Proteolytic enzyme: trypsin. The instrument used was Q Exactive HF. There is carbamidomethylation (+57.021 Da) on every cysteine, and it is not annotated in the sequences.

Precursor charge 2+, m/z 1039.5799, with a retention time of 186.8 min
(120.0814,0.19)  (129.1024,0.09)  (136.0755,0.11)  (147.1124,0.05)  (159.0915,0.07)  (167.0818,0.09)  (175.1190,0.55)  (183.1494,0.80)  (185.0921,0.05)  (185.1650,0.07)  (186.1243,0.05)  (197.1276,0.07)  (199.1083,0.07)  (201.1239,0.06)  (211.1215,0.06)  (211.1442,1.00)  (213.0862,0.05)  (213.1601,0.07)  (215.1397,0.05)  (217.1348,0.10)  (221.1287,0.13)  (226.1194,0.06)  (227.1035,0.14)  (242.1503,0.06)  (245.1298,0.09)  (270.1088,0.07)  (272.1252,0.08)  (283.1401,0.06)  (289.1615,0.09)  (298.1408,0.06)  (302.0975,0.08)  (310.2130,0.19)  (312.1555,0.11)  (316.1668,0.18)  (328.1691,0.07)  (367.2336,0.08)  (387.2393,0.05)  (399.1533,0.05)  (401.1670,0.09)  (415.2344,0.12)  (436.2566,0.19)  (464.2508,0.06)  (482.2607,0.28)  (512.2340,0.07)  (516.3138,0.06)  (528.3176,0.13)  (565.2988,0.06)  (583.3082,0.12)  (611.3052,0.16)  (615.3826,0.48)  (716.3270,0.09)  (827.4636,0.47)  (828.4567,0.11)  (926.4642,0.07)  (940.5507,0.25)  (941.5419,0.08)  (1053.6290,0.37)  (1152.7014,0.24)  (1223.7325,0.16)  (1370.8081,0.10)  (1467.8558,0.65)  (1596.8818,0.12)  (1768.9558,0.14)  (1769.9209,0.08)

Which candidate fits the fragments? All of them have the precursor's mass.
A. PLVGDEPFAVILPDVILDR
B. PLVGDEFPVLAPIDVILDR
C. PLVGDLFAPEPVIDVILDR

PLVGDEPFAVILPDVILDR (A). Looking at matched b and y ions, we get 17 for A, 13 for B and 9 for C.

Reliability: secure, 99%
Peak identities: 211.1442 [b2] | 183.1494 [a2] | 1467.8558 [y13] | 175.1190 [y1] | 615.3826 [y5] | 827.4636 [y7] | 1053.6290 [y9] | 482.2607 [b5] | 940.5507 [y8] | 1152.7014 [y10] | 120.0814 [imm F] | 310.2130 [b3] | 316.1668 [int. PFA] | 611.3052 [b6] | 1223.7325 [y11] | 227.1035 [int. EP] | 1768.9558 [y16] | 528.3176 [int. PFAVI] | 583.3082 [a6] | 415.2344 [int. PFAV] | 312.1555 [int. PDV] | 1370.8081 [y12] | 217.1348 [int. PF-CO] | 401.1670 [int. VGDE] | 245.1298 [int. PF] | 367.2336 [b4] | 302.0975 [int. GDE] | 272.1252 [int. VGD] | 199.1083 [int. EP-CO] | 213.1601 [int. LV] | 185.1650 [int. LV-CO] | 926.4642 [b9] | 464.2508 [b5-H2O] | 516.3138 [y4] | 185.0921 [int. PD-CO] | 399.1533 [int. GDEP] | 213.0862 [int. PD]